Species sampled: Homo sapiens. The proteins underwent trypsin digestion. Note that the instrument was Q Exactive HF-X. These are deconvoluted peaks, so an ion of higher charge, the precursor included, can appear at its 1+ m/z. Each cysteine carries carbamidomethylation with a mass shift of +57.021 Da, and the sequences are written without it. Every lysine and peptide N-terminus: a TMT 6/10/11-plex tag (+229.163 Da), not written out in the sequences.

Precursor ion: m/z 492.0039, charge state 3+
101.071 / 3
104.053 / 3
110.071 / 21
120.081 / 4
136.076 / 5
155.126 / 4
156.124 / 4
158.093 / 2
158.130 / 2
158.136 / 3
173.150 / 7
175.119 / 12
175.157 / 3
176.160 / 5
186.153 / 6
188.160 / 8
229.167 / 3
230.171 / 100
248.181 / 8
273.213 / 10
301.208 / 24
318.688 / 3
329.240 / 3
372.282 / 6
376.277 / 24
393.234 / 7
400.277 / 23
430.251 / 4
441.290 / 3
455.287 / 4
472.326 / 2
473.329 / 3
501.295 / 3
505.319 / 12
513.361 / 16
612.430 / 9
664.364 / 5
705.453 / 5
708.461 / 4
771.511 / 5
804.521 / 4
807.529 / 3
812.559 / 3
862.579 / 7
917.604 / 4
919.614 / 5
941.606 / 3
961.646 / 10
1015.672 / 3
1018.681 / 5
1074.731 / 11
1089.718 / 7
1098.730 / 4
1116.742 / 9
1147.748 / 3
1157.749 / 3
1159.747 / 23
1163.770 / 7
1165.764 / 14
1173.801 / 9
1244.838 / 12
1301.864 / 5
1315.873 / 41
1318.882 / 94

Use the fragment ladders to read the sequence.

The 3+ precursor at m/z 492.0039 corresponds to a neutral mass of 1472.990 Da.

y series, read from the C-terminus, starting from water plus a proton (19.018):
y1 376.277: +357.259 = K(+229.16)
y2 505.319: +129.042 = E
y3 862.579: +357.260 = K(+229.16)
y4 961.646: +99.067 = V
y5 1074.731: +113.085 = L/I
y6 1173.801: +99.070 = V
Mass difference, last y ion to MH+: 300.20 = A with the terminal +229.16

b ladder, read from the N-terminal end, beginning with a proton (1.007):
b1 301.208: +300.201 = A with the terminal +229.16
b2 400.277: +99.069 = V
b3 513.361: +113.084 = L/I
b4 612.430: +99.069 = V
b6 1098.730: +486.300 = a gap consistent with E + K(+229.16)
From the last b ion up to MH+ less water: 357.26 = K(+229.16)

Peptide: AVIVKEK | calculated mass: 1472.990 Da. The masses do not tell L from I, so that choice is not read from the ladders.

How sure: 99%
Annotated peaks: 230.17 [whole tag], 376.28 [y1], 301.21 [b1], 400.28 [b2], 513.36 [b3], 505.32 [y2], 1074.73 [y5], 273.21 [a1], 961.65 [y4], 1173.80 [y6], 612.43 [b4], 862.58 [y3], 372.28 [a2], 1098.73 [b6], 472.33 [y4-H2O^2]